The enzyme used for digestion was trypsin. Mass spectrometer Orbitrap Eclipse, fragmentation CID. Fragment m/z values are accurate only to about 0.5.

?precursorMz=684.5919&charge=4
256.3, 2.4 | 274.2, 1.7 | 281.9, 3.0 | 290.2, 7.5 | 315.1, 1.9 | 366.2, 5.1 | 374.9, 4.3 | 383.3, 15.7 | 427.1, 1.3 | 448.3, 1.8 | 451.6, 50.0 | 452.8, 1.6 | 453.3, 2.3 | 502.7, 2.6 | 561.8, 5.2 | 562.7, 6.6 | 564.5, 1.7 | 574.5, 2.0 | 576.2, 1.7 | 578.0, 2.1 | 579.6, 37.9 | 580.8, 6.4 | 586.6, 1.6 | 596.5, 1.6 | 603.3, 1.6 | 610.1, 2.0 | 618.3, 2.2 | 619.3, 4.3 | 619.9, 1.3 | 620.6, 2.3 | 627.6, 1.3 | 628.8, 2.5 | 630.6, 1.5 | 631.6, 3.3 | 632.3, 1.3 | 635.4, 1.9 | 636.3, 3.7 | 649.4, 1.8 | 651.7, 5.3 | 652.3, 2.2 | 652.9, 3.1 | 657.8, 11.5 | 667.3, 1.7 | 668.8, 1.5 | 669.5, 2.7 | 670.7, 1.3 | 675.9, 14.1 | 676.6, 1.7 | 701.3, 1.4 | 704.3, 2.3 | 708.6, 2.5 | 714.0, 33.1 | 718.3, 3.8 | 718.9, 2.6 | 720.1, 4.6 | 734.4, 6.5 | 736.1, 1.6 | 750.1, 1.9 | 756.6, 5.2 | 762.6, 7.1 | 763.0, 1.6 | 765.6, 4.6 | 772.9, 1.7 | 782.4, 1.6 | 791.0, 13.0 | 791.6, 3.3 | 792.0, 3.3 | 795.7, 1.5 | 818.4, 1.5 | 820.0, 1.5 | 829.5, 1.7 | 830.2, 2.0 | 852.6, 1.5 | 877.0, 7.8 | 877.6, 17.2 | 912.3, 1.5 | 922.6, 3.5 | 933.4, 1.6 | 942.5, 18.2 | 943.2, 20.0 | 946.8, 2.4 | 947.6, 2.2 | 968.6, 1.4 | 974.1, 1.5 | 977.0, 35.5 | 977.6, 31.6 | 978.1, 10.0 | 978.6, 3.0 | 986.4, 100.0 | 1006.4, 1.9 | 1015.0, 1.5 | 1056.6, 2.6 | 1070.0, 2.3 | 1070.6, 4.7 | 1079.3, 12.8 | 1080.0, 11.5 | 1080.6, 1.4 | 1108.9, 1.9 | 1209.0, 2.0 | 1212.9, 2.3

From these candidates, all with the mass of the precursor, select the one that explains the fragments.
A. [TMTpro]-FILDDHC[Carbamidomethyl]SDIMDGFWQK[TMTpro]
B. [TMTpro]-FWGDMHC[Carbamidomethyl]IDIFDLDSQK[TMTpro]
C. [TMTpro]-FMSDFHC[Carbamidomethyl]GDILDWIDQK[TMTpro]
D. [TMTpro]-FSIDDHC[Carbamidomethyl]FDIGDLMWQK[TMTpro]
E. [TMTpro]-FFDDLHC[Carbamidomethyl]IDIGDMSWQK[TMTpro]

E - [TMTpro]-FFDDLHC[Carbamidomethyl]IDIGDMSWQK[TMTpro]. Looking at matched b and y ions, we get 11 for A, 9 for B, 8 for C, 11 for D and 19 for E.

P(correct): 99%
Interpreted peaks: 383.3 = y3^2+; 451.6 = y1; 579.6 = y2; 734.4 = b9^2+; 765.6 = y3; 791.0 = b10^2+; 877.0 = b12^2+; 942.5 = b5 or b13^2+; 977.0 = b14-H2O^2+; 986.4 = b14^2+; 1079.3 = b15^2+